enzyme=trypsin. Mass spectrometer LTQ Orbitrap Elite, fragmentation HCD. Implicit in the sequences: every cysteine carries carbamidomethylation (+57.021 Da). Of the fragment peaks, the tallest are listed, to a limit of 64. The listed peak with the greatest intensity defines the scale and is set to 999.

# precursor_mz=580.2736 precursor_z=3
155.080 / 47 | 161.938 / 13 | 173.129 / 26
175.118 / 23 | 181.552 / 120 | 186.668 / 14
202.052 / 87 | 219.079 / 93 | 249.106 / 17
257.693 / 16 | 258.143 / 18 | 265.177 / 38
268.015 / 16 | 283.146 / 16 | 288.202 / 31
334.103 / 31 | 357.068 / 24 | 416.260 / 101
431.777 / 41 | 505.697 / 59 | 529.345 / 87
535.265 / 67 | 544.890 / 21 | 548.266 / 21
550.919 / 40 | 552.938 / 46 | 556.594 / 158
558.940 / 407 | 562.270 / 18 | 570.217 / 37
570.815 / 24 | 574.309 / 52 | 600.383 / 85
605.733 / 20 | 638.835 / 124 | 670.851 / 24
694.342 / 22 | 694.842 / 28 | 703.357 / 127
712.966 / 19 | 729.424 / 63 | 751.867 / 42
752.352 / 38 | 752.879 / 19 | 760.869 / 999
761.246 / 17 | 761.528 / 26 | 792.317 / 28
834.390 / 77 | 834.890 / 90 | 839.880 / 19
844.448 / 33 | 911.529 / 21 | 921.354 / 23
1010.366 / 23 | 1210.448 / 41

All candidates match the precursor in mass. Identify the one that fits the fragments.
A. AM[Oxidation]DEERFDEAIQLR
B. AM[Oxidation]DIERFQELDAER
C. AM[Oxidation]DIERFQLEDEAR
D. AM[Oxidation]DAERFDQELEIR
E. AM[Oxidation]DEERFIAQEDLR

Option A: AM[Oxidation]DEERFDEAIQLR. Series b and y, matched ions: 19 for A, 6 for B, 6 for C, 7 for D and 10 for E.

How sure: 99%
Marked peaks:
155.080  b2-CH4SO
175.118  y1
219.079  b2
265.177  y4^2
288.202  y2
334.103  b3
416.260  y3
505.697  b8^2
529.345  y4
556.594  y13^3
558.940  precursor-CH4SO^3
570.217  b9^2
574.309  y9^2
600.383  y5
605.733  b10^2
638.835  y10^2
694.342  y11-H2O^2
694.842  y11-NH3^2
703.357  y11^2
729.424  y6
751.867  y12-H2O^2
752.352  y12-NH3^2
760.869  y12^2
834.390  y13^2
834.890  y13^2 13C
844.448  y7
1210.448  b10